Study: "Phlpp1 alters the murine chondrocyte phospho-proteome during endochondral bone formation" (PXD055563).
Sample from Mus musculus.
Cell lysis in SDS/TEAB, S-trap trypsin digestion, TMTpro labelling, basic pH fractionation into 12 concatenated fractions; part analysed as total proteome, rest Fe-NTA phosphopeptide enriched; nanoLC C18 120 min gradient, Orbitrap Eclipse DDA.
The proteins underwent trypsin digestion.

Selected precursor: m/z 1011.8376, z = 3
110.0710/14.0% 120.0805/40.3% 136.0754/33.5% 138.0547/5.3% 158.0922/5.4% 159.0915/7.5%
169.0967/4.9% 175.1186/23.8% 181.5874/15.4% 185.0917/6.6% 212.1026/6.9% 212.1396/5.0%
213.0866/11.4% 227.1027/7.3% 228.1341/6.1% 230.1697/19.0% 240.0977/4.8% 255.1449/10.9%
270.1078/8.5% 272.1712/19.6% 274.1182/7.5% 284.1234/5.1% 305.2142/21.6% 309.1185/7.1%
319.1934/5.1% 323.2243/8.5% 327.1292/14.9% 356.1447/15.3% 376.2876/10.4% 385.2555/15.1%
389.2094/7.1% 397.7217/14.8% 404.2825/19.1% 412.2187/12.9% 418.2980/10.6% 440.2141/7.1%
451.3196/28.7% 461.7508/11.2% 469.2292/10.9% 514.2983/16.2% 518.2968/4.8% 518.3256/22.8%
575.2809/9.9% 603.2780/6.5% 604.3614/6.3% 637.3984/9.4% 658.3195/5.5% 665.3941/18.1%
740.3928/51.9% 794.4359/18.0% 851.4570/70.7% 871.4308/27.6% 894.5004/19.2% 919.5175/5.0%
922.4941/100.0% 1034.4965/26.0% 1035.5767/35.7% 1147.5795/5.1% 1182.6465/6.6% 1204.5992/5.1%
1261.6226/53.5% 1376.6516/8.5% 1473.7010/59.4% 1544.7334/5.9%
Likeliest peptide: [TMTpro]-VNFEGALFSGYAPDGGLYMPEELPR
Match probability: 0.99
PTMs: a TMTpro tag on the N-terminus
Formula: C133[13C]7H206N30[15N]2O41S
Theoretical neutral mass: 3032.4914 Da
Bond coverage: 21 of 24
Protein match: Threonine synthase-like 2 (Thnsl2, Q80W22)
Peak labels:
110.0710/14.0% [?] 120.0805/40.3% [imm F] 136.0754/33.5% [imm Y] 138.0547/5.3% [?] 158.0922/5.4% [y1-NH3] 159.0915/7.5% [?]
169.0967/4.9% [internal AP] 175.1186/23.8% [y1] 181.5874/15.4% [?] 185.0917/6.6% [internal PD-CO] 212.1026/6.9% [?] 212.1396/5.0% [?]
213.0866/11.4% [internal PD] 227.1027/7.3% [internal PE] 228.1341/6.1% [internal GGL] 230.1697/19.0% [?] 240.0977/4.8% [?] 255.1449/10.9% [y2-NH3]
270.1078/8.5% [internal PDG] 272.1712/19.6% [y2] 274.1182/7.5% [?] 284.1234/5.1% [internal APD] 305.2142/21.6% [tag ion] 309.1185/7.1% [?]
319.1934/5.1% [?] 323.2243/8.5% [?] 327.1292/14.9% [internal PDGG] 356.1447/15.3% [internal PEE] 376.2876/10.4% [a1] 385.2555/15.1% [y3]
389.2094/7.1% [?] 397.7217/14.8% [?] 404.2825/19.1% [b1] 412.2187/12.9% [?] 418.2980/10.6% [?] 440.2141/7.1% [internal PDGGL]
451.3196/28.7% [?] 461.7508/11.2% [?] 469.2292/10.9% [internal PEEL] 514.2983/16.2% [y4] 518.2968/4.8% [?] 518.3256/22.8% [b2]
575.2809/9.9% [?] 603.2780/6.5% [internal PDGGLY] 604.3614/6.3% [?] 637.3984/9.4% [a3] 658.3195/5.5% [?] 665.3941/18.1% [b3]
740.3928/51.9% [y6] 794.4359/18.0% [b4] 851.4570/70.7% [b5] 871.4308/27.6% [y7] 894.5004/19.2% [a6] 919.5175/5.0% [?]
922.4941/100.0% [b6] 1034.4965/26.0% [y8] 1035.5767/35.7% [b7] 1147.5795/5.1% [y9] 1182.6465/6.6% [b8] 1204.5992/5.1% [y10]
1261.6226/53.5% [y11] 1376.6516/8.5% [y12] 1473.7010/59.4% [y13] 1544.7334/5.9% [y14]